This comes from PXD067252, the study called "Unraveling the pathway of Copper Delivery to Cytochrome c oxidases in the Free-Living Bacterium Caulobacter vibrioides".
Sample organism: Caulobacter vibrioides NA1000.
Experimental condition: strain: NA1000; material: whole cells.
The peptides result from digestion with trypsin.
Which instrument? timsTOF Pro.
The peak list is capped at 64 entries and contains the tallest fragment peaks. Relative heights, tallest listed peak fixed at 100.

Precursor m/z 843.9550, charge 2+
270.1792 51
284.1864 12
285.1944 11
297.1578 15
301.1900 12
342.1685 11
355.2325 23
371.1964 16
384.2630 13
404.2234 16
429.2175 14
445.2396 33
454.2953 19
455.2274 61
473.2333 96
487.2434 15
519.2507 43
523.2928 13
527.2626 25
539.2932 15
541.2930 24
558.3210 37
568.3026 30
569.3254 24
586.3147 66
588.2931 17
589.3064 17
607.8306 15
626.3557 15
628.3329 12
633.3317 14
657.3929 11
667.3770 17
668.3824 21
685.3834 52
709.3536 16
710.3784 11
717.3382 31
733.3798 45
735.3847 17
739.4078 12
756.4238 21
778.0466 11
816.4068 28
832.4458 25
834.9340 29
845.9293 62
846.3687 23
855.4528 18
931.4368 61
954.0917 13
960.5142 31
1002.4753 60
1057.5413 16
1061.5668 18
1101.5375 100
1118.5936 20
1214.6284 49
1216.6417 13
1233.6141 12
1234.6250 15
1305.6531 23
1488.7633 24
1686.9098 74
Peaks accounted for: 404.22 y4 | 519.25 y5 +D | 733.38 y7 +TL | 832.45 y8 +V | 960.51 y9 +Q | 1061.57 y10 +T | 1118.59 y11 +G | 1233.61 y12 +D | 709.35 y14(2+) +LA | 1488.76 y15 +A | 270.18 b3 +VVA | 454.30 b5 +LA | 569.33 b6 +D | 626.36 b7 +G | 855.45 b9 +TQ | 1101.54 y11-NH3 | 834.93 prec-H2O(2+) | 355.23 VALA internal | 1234.63 y12 13C
Ranking:
  VVALADGTQVTLDGATR - 99%
Formula: C71H123N21O26 | Theoretical neutral mass: 1685.8948 Da | Mass error: +0.4 ppm | Explained intensity: 31% | Bond coverage: 10 of 16 | Protein match: FecR family protein (CCNA_01188, A0A0H3C6Q0) | Protein positions: 112-128 | Observed mass: 1685.895 Da | Residues whose order the peaks leave open: L4-A5, T11-L12, G14-R17